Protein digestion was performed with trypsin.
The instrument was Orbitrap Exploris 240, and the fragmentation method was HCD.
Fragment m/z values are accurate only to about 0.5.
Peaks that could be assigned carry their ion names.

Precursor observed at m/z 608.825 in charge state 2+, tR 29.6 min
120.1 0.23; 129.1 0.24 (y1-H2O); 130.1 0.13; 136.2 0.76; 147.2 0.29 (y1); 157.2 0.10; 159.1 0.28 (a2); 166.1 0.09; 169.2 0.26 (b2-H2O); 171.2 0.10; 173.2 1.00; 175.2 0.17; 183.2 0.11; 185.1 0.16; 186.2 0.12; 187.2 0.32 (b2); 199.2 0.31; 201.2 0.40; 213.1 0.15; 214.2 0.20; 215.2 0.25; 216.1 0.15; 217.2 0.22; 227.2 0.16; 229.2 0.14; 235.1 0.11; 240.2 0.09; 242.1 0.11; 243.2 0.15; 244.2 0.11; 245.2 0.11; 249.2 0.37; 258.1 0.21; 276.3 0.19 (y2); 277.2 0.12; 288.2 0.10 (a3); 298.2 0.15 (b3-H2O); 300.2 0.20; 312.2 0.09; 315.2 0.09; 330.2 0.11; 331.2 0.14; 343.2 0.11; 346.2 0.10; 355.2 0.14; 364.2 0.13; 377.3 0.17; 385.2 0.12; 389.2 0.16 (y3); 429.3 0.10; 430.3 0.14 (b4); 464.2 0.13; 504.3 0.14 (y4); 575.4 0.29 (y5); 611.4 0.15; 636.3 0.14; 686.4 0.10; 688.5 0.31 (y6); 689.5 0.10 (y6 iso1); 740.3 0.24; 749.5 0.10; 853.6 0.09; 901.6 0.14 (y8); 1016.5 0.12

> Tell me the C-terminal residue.
K, that is, lysine.

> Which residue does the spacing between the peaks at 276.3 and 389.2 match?
Here the gap is 112.9, a match for leucine or isoleucine (L/I) with its residue mass of 113.1.

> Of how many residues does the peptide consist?
The peptide has 11 residues.

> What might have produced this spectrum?
VSENVLADIEK - very high, 99%